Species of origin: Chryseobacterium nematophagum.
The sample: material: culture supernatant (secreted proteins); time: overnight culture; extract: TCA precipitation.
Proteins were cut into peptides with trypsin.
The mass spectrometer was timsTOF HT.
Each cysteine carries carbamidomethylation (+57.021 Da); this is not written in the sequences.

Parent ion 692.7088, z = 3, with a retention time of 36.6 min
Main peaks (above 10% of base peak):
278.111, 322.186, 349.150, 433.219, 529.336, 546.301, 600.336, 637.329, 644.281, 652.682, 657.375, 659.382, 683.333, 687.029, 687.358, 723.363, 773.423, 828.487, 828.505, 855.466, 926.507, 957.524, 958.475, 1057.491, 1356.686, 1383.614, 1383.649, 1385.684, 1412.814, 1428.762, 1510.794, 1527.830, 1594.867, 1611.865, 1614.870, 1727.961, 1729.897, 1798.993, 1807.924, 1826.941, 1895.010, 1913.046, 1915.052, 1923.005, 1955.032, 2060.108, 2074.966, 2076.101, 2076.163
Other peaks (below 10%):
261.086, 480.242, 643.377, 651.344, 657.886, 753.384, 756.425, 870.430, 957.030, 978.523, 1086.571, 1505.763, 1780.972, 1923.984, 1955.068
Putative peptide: YNALSDVKDQ[+0.9840]LGKNPTAIK 0.80; something else 0.20
Neutral mass: 2075.105 Da
Marked peaks:
y5: 529.336
y6: 643.377
y6^2: 322.186
y8: 828.487
y12^2: 657.375
y13: 1412.814
y14: 1527.830
y15: 1614.870
y16: 1727.961
y17: 1798.993
y17^3: 600.336
y18: 1913.046
y18^2: 957.030
b2: 278.111
b3: 349.150
y14-NH3: 1510.794
y16-H2O^2: 855.466
y17-H2O: 1780.972
y18-H2O: 1895.010
b2-NH3: 261.086
p-NH3^3: 687.029
p: 2076.101
p-NH3^3 M+1: 687.358
y18^2 M+1: 957.524